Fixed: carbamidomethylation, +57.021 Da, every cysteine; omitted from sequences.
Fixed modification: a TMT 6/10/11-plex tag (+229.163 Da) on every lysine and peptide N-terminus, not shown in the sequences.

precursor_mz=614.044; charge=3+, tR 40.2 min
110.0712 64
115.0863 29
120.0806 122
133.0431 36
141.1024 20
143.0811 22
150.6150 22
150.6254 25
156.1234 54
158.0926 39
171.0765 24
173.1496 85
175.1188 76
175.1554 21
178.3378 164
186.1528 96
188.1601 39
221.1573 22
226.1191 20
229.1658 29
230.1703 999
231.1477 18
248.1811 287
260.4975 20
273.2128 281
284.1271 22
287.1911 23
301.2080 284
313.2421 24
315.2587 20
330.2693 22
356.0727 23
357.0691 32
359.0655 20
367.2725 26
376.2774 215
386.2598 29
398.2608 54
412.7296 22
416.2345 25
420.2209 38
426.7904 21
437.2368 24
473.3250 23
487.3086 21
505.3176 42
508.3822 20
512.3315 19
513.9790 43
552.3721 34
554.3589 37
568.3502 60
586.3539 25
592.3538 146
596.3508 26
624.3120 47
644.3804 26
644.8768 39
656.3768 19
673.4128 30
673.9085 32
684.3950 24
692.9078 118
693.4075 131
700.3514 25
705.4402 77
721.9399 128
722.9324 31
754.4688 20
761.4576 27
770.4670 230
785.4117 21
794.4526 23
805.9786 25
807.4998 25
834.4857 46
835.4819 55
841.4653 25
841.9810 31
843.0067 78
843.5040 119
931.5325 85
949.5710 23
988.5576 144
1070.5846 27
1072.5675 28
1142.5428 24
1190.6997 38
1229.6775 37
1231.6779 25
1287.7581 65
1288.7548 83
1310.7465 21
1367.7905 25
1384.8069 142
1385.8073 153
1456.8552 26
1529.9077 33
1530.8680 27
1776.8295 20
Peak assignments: 230.1703 [intact tag]; 273.2128 [a1]; 284.1271 [internal-GPE]; 301.2080 [b1]; 376.2774 [y1]; 398.2608 [b2]; 426.7904 [b4 2+]; 487.3086 [y2-H2O]; 505.3176 [y2]; 513.9790 [y10 3+]; 552.3721 [internal-PPK]; 568.3502 [b7 2+]; 592.3538 [y3]; 673.4128 [y8 2+]; 673.9085 [y8 2+ iso1]; 705.4402 [y4]; 721.9399 [y9 2+]; 761.4576 [y10-H2O 2+]; 770.4670 [y10 2+]; 834.4857 [y5]; 931.5325 [y6]; 988.5576 [y7]
Top hit: APPKGPEISEK
Posterior probability: 99%
Alternative assignments: none in contention
Modified residues: only the fixed ones
Backbone bonds with an ion: 10 of 10
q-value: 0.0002
Precursor neutral mass: 1839.110 Da

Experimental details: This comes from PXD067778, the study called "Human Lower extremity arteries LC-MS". Organism(s): Homo sapiens. The study screens proteins in lower extremity arteries from patients with type 2 diabetes and from non-diabetic controls to find therapeutic targets for diabetic vascular complications. Three diabetic and three control artery samples, obtained at amputation, were labelled with a 6-plex TMT and measured together in repeated injections. Experimental condition: material: lower extremity artery. Enzymatic digestion was performed using trypsin. Fragment spectra were generated by HCD and measured on TripleTOF 5600.